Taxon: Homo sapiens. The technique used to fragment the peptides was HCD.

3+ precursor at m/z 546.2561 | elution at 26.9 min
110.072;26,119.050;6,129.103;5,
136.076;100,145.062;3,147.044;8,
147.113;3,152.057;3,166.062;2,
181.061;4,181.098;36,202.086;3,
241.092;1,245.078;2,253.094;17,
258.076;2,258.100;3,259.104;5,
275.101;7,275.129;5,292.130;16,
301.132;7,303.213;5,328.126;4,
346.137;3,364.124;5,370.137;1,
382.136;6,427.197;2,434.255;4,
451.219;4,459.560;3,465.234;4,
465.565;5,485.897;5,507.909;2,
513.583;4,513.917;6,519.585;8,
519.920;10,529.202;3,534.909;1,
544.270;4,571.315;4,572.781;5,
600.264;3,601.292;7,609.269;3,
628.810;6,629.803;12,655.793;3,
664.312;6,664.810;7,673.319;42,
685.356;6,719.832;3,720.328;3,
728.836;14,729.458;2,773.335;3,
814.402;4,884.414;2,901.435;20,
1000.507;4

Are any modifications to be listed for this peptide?
No.

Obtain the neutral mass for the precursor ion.
Neutral mass: 1635.746 Da; formula: (m/z − 1.00728) × 3.

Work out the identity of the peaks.
y1 at 147.113, y2 at 303.213, y3 at 434.255, y4 at 571.315, y5 at 685.356, y6 at 814.402, y7 at 901.435, y7(2+) at 451.219, y8 at 1000.507, y9(2+) at 544.270, y10(2+) at 572.781, y11(2+) at 601.292, y12(2+) at 629.803, y13(2+) at 673.319, b2 at 292.130, y1-18 at 129.103, y7-17 at 884.414, y13-18(2+) at 664.312, y13-17(2+) at 664.810, y14-17(2+) at 728.836, b2-17 at 275.101, int(SG) at 145.062, int(SGGG) at 259.104, imm. H at 110.072, imm. Y at 136.076

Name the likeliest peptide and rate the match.
YQSGGGSVSENHMRK - 0.99

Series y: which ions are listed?
y1, y2, y3, y4, y5, y6, y7, y8, y9, y10, y11, y12 and y13.

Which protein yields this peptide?
Cytochrome P450 20A1 (CYP20A1, Q6UW02), residues 110 to 124.

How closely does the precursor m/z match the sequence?
Calculation gives m/z 546.2547, hence an error of +2.5 ppm.

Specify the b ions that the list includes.
b2.